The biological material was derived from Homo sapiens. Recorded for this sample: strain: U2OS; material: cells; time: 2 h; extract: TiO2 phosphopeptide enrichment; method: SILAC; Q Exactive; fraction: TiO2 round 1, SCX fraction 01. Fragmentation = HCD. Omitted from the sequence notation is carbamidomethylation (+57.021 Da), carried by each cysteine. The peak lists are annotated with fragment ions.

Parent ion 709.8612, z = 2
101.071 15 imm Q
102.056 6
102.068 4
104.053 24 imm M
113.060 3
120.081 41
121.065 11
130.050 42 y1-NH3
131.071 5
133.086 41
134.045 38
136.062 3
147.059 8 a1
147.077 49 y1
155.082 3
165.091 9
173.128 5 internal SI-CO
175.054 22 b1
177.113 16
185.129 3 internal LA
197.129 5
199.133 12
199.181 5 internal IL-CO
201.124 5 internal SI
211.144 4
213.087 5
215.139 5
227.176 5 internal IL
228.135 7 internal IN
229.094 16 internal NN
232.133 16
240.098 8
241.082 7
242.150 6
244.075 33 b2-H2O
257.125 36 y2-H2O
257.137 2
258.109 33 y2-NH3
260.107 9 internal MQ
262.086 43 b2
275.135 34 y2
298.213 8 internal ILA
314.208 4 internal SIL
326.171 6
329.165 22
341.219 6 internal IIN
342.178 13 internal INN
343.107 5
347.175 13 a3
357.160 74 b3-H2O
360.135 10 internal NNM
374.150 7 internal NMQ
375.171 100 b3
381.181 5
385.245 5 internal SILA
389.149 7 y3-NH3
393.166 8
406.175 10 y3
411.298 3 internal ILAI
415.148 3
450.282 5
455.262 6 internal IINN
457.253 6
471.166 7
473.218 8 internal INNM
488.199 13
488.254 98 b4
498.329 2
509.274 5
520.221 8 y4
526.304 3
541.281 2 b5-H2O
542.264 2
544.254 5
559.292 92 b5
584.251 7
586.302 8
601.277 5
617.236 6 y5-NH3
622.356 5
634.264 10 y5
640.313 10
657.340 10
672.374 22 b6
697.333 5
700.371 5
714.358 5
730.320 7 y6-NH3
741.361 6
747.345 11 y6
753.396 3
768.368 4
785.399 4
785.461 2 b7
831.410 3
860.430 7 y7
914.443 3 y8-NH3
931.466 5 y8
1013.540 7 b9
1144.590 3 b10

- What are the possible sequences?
  (+43.01)-MSILAIINNMQQ
Probability: 0.99

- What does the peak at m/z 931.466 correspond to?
  You are looking at y8 at m/z 931.466, which corresponds to the last 8 residues (AIINNMQQ), charge 1+.